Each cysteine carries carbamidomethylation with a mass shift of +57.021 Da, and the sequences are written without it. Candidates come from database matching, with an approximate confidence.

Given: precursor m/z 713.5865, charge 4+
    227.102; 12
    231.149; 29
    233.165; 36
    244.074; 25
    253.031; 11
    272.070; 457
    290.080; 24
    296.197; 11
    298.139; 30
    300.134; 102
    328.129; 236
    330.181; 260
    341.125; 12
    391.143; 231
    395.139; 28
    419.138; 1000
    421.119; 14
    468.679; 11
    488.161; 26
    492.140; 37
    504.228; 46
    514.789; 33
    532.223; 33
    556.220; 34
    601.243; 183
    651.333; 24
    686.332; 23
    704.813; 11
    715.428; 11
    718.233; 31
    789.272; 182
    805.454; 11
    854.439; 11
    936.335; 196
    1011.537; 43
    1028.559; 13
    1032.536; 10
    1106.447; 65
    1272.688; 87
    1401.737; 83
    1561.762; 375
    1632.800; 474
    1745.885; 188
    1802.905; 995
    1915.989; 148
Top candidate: CESDPEAFIGIACEMIPLEVVCRR
Assignment confidence: 99%
Competing matches: -
Chemical formula: C120H195N33O39S4; Calculated mass: 2850.3173 Da; Precursor error: -0.1 ppm; Matched intensity: 59%; Cleavages seen: 12 of 23; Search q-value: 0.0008; Taxon: Nematostella vectensis; Observed mass: 2850.317 Da; Order taken from the database: C1-E2, S3-D4, P5-E6, M15-I16, P17-R24
Peak identities:
int. PE: 227.102
b2-H2O: 272.070
b2: 290.080
int. PEA: 298.139
int. CEM: 421.119
b4: 492.140
y8^2: 514.789
b6: 718.233
b7: 789.272
b8: 936.335
y8-NH3: 1011.537
y8: 1028.559
b10: 1106.447
y10: 1272.688
y11: 1401.737
y12: 1561.762
y13: 1632.800
y14: 1745.885
y15: 1802.905
y16: 1915.989

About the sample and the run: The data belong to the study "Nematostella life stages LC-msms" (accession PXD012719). This one is from Nematostella vectensis. Enzyme used for proteolysis: trypsin. The peptides were measured on Q Exactive. These are deconvoluted peaks, so an ion of higher charge, the precursor included, can appear at its 1+ m/z.